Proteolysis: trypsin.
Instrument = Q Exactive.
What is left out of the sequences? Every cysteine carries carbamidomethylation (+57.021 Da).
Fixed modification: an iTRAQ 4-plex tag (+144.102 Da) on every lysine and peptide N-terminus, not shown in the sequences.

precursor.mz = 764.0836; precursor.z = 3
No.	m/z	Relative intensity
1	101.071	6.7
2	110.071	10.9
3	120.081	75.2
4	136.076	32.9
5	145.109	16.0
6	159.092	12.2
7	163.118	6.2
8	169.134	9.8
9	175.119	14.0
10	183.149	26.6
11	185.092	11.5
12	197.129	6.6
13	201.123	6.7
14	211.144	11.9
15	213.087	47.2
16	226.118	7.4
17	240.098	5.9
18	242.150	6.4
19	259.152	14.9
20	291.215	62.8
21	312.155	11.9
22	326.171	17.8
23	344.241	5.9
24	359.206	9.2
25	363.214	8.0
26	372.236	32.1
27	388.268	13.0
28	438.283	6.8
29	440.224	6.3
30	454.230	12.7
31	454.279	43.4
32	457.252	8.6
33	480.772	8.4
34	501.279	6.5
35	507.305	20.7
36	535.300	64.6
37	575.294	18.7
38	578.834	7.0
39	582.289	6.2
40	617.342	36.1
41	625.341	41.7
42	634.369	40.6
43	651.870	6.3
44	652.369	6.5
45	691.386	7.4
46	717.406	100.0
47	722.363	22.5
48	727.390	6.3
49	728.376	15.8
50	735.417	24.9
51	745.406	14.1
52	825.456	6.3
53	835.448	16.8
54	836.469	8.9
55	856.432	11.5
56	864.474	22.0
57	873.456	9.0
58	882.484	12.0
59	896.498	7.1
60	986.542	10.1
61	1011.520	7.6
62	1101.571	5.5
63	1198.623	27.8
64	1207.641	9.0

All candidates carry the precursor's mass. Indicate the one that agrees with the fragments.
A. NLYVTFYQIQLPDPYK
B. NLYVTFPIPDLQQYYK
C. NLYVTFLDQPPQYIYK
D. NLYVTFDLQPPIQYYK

Answer: B

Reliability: firm, 99%
Assigned peaks:
- immonium Q, 101.071
- immonium F, 120.081
- immonium Y, 136.076
- whole tag, 145.109
- int PI-CO, 183.149
- int PD-CO, 185.092
- int VT, 201.123
- int PI, 211.144
- int PD, 213.087
- int LQ, 242.150
- b1, 259.152
- y1, 291.215
- int IPD, 326.171
- a2, 344.241
- b2, 372.236
- int PDLQ, 454.230
- y2, 454.279
- a3, 507.305
- b3, 535.300
- int PDLQQ, 582.289
- y3, 617.342
- b4, 634.369
- b5-H2O, 717.406
- y4-H2O, 727.390
- y4-NH3, 728.376
- b5, 735.417
- y4, 745.406
- y5-NH3, 856.432
- b6-H2O, 864.474
- y5, 873.456
- b6, 882.484
- y6, 986.542
- y7, 1101.571
- y8, 1198.623